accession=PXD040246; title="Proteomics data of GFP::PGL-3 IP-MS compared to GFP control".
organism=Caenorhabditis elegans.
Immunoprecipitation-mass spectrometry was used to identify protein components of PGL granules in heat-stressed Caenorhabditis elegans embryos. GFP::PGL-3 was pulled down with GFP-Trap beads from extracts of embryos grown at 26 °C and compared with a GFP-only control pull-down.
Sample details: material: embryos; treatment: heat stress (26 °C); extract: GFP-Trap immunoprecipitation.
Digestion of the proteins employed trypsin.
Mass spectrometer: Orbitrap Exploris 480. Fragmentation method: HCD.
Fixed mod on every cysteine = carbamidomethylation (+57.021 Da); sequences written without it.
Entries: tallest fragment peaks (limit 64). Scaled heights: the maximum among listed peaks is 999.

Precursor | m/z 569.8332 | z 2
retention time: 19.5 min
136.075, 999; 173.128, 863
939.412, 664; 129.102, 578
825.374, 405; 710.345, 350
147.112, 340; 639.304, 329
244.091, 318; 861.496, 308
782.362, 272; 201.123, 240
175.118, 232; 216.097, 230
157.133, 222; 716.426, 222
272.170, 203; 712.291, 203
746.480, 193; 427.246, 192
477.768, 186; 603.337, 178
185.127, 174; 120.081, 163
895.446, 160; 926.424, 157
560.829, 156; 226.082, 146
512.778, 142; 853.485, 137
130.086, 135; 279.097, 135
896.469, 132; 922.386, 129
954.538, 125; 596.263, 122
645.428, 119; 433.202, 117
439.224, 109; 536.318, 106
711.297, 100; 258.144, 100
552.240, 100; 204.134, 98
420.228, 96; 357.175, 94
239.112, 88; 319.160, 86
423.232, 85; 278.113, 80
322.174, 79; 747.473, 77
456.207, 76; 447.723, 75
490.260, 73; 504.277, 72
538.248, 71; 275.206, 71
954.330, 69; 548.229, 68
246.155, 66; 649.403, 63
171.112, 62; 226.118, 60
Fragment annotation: 129.102 y_1-H2O | 130.086 y_1-NH3 | 147.112 y_1 | 157.133 a_2 | 185.127 b_2 | 258.144 y_2-NH3 | 423.232 b_4 | 427.246 y_7++ | 477.768 y_8++ | 490.260 y_4 | 504.277 y_9-H2O++ | 536.318 b_5 | 560.829 p-H2O++ | 603.337 y_5 | 649.403 b_6 | 716.426 y_6 | 853.485 y_7 | 954.538 y_8
ID: LATHLLTNQK
Estimated confidence: 99%
Modifications: none
Elemental formula: C50H87N15O15
Calculated monoisotopic mass: 1137.6506 Da
Cleavages seen: 6 of 9
Source protein: Maternal embryonic leucine zipper kinase (pig-1, U4PR86)
Residues: 27-36
Species: Caenorhabditis elegans
Observed mass: 1137.652 Da
Stretches of unproven order: L1-A2, T7-Q9